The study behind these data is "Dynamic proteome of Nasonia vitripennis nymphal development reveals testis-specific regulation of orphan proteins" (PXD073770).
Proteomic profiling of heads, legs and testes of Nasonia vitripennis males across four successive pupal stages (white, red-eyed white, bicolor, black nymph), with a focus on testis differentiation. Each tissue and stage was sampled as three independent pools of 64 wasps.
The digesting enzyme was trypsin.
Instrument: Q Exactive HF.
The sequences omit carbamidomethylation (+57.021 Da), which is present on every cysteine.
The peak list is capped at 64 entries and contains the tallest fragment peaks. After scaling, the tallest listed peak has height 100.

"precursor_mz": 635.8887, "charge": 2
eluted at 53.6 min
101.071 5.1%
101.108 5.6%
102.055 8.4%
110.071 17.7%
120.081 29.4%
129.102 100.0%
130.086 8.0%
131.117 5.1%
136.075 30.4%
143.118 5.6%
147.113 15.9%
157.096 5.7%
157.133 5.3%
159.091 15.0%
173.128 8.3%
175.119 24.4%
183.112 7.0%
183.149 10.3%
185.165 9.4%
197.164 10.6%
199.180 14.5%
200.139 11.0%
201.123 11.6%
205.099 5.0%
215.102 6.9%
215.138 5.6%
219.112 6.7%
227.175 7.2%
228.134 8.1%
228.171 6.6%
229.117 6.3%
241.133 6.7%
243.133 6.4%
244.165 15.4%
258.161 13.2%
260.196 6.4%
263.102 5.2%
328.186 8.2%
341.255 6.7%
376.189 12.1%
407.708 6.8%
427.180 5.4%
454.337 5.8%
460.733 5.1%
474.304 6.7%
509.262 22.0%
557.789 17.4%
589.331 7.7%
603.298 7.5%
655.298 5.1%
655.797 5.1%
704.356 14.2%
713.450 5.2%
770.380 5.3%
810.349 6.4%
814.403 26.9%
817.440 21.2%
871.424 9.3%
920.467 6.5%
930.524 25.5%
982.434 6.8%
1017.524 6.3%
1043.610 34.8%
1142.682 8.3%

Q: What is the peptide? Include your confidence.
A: KVILIDDSIVR
Probability correct: 0.99

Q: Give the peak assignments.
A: 1043.610 is y9, 930.524 is y8, 175.119 is y1, 817.440 is y7, 704.356 is y6, 1142.682 is y10, 589.331 is y5, 474.304 is y4, 341.255 is b3, 228.171 is b2, 454.337 is b4, 101.108 is a1

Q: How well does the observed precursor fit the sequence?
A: Taking 635.8901 as the calculated m/z, the error equals -2.2 ppm.

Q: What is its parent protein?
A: Amidophosphoribosyltransferase (100122121, A0A7M7HC93), residues 427 to 437.

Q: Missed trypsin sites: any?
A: No cut occurred after K1, so the count is 1.